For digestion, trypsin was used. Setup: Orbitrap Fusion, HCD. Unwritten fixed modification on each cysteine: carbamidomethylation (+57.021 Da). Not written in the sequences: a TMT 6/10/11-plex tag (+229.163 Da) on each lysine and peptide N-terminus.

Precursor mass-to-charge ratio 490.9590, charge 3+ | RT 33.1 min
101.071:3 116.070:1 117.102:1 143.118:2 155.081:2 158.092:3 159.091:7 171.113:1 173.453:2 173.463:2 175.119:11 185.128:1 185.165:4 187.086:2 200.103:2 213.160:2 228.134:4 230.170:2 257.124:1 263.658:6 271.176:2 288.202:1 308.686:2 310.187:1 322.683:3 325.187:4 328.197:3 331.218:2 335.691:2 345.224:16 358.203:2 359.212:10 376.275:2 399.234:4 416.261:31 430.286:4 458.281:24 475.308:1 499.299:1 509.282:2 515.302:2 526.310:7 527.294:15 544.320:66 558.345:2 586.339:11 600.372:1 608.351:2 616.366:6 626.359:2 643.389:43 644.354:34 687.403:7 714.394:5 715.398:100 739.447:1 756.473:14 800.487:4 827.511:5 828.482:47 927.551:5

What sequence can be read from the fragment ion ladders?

The precursor ion at m/z 490.9590 carries charge 3+, so its neutral mass is 1469.855 Da.

y-ion ladder, read starting at the C-terminus, from H2O plus a proton (19.018):
y1 175.119: +156.101 = R
y2 288.202: +113.083 = L/I
y3 345.224: +57.022 = G
y4 416.261: +71.037 = A
y5 544.320: +128.059 = Q
y6 643.389: +99.069 = V
y7 756.473: +113.084 = L/I
y8 827.511: +71.038 = A
Last y -> MH+ (whole peptide): 643.35 = an unassigned stretch

b series from the N-terminal end, starting value H+ (1.007):
b1 359.212: +358.205 = E with the terminal +229.16
b2 458.281: +99.069 = V
b3 644.354: +186.073 = W
b4 715.398: +71.044 = A
b5 828.482: +113.084 = L/I
b6 927.551: +99.069 = V

Answer: the peptide is EVWALVQAGIR, with calculated mass 1469.856 Da. The ladders do not distinguish L from I.

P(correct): 99%
Marked peaks: 175.12 is y1, 288.20 is y2, 345.22 is y3, 416.26 is y4, 544.32 is y5, 643.39 is y6, 756.47 is y7, 827.51 is y8, 359.21 is b1, 458.28 is b2, 644.35 is b3, 715.40 is b4, 828.48 is b5, 927.55 is b6, 158.09 is y1-NH3, 271.18 is y2-NH3, 328.20 is y3-NH3, 399.23 is y4-NH3, 527.29 is y5-NH3, 739.45 is y7-NH3, 331.22 is a1, 430.29 is a2, 616.37 is a3, 687.40 is a4, 800.49 is a5, 143.12 is int. GI-CO, 171.11 is int. GI, 185.13 is int. AL, 185.17 is int. LV-CO, 200.10 is int. QA, 213.16 is int. LV, 228.13 is int. VQ, 257.12 is int. QAG, 101.07 is imm Q, 159.09 is imm W, 230.17 is intact tag